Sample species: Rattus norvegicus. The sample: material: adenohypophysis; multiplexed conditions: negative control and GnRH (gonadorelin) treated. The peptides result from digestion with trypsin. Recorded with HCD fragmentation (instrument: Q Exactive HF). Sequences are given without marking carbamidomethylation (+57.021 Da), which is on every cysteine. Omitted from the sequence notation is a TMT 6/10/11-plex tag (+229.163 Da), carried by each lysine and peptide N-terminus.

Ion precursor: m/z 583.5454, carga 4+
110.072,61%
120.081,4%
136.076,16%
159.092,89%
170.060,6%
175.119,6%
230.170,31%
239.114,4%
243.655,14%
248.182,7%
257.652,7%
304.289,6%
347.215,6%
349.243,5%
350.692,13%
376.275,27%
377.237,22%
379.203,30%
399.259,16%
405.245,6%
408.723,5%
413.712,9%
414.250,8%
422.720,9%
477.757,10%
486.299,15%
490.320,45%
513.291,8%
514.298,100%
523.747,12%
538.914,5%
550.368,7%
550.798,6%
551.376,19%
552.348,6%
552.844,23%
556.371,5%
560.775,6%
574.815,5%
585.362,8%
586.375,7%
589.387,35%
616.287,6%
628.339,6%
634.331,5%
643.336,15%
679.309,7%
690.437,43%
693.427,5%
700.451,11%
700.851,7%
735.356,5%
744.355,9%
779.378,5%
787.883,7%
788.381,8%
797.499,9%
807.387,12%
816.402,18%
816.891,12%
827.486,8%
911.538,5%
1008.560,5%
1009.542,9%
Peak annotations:
m/z 376.275: y1 +K
m/z 490.320: y2 +N
m/z 589.387: y3 +V
m/z 690.437: y4 +T
m/z 827.486: y5 +H
m/z 414.250: y5++
m/z 550.798: y8++ +GSE
m/z 643.336: y10++ +GQ
m/z 700.851: y11++ +D
m/z 787.883: y13++ +SS
m/z 377.237: b1 +F
m/z 514.298: b2 +H
m/z 257.652: b2++
m/z 350.692: b3++ +W
m/z 379.203: b4++ +G
m/z 422.720: b5++ +S
m/z 523.747: b7++ +SD
m/z 616.287: b9++ +GQ
m/z 405.245: y5-H2O++
m/z 634.331: y10-H2O++
m/z 735.356: y12-H2O++
m/z 807.387: y14-H2O++
m/z 413.712: b5-H2O++
m/z 679.309: b11-H2O++
m/z 349.243: a1
m/z 486.299: a2
m/z 239.114: internal HT
m/z 110.072: Imm-H
m/z 120.081: Imm-F
m/z 159.092: Imm-W
m/z 230.170: tag ion
m/z 788.381: y13++ M+1
Assignment: FHWGSSDGQGSEHTVNK (confident)
Elemental formula: C96[13C]8H153N27[15N]2O32
Error: +3.4 ppm
Intensity explained: 70%
Backbone bonds with an ion: 13 of 16
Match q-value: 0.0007
Protein's organism: Rattus norvegicus